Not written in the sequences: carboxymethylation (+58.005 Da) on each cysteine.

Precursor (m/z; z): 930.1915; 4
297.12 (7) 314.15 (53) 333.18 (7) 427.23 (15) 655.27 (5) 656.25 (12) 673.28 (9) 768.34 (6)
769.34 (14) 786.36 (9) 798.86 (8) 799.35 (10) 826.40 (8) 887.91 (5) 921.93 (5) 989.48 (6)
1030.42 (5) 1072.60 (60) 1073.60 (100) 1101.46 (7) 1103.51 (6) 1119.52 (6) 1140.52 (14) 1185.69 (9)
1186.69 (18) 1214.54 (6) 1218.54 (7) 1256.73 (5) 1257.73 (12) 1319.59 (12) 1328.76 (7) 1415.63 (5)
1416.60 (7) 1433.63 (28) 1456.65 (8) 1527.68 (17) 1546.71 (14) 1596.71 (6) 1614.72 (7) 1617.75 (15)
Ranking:
  VAKPDLVHQEAVDKEESYESSGEHESLTM(ox)ESLK [60%]
Precursor neutral mass: 3716.737 Da
Labelled peaks: y30^3 at 1140.52, y11 at 1319.59, b20-17^2 at 1119.52

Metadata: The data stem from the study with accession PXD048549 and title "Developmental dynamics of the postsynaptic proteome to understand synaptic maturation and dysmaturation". The study covers Callithrix jacchus and Mus musculus. Conditions of this sample: health: normal; time: adult; extract: postsynaptic density fraction. The digestion used trypsin. The measurements used Q Exactive HF-X as the mass spectrometer and HCD for fragmentation.